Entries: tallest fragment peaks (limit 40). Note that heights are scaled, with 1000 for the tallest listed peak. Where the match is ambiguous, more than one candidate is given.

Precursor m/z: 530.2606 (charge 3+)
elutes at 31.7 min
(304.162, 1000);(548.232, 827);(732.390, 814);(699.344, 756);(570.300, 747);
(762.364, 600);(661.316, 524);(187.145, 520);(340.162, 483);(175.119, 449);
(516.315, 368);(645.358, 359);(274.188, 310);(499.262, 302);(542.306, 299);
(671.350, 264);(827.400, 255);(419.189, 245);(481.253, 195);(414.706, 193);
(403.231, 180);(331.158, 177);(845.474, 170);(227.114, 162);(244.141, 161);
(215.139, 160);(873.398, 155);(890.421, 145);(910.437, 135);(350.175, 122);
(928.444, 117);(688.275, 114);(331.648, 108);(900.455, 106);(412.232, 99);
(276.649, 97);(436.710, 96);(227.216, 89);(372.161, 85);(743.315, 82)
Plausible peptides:
* SRPASAEQTIEDER: secure, 99%
Modified residues: none
Chemical formula: C63H105N21O27
Calculated monoisotopic mass: 1587.7489 Da
Precursor mass error: +7.0 ppm
Explained intensity: 72%
Backbone bonds with an ion: 11 of 13
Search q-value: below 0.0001
Residues whose order the peaks leave open: S1-R2, P3-A4
Peak identities:
304.162,y2
548.232,y4
699.344,b7
570.300,b6
762.364,y6
661.316,y5
187.145,internal TI-CO
175.119,y1
499.262,b5
542.306,a6
671.350,a7
827.400,b8
419.189,y3
481.253,b5-H2O
331.158,y5++
227.114,b2-NH3
244.141,b2
215.139,internal TI
873.398,y7-NH3
890.421,y7
910.437,b9-H2O
350.175,b7++
928.444,b9
900.455,a9
412.232,b4
276.649,b6-H2O++
436.710,y7-H2O++

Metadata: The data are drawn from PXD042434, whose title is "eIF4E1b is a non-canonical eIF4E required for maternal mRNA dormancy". Sample: Danio rerio. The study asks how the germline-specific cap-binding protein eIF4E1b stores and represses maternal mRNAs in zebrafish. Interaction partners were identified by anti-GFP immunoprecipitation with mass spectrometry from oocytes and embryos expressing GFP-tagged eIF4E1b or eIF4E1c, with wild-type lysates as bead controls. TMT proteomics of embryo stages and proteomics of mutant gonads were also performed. Proteins were subjected to digestion with trypsin. Method used for fragmentation: HCD.